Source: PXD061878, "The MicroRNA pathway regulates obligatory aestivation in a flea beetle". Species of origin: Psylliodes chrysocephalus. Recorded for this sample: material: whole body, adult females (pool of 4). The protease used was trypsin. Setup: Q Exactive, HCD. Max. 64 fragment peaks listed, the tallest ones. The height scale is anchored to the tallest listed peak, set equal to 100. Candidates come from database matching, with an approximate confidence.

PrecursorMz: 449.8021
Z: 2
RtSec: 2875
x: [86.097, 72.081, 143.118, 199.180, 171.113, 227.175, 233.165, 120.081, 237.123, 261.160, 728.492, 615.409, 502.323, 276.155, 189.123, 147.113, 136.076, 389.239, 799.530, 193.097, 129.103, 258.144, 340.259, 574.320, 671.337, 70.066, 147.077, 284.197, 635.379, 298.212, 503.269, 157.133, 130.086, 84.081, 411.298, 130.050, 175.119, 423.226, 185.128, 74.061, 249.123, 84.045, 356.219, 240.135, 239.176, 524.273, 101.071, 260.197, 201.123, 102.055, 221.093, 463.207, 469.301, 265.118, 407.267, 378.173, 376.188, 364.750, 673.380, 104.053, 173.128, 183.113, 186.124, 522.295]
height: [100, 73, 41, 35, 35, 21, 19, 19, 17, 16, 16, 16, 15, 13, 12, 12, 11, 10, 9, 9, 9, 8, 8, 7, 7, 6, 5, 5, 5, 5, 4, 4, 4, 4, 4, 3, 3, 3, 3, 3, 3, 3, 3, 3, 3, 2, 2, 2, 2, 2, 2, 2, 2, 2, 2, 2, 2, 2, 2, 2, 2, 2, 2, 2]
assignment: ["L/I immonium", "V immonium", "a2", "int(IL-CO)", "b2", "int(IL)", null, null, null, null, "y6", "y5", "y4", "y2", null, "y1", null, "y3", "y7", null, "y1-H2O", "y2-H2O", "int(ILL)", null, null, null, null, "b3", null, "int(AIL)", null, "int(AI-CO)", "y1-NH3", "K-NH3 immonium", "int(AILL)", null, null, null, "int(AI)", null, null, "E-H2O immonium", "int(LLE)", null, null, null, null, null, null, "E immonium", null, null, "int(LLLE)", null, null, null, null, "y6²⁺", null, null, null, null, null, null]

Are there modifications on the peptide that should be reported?
None to report.

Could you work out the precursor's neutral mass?
The neutral mass is 897.590 Da, from (m/z − 1.00728) × 2.

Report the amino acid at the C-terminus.
K, that is, lysine.

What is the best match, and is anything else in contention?
VAILLLEK
How sure: firm, 99%

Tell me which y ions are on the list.
y1, y2, y3, y4, y5, y6 and y7.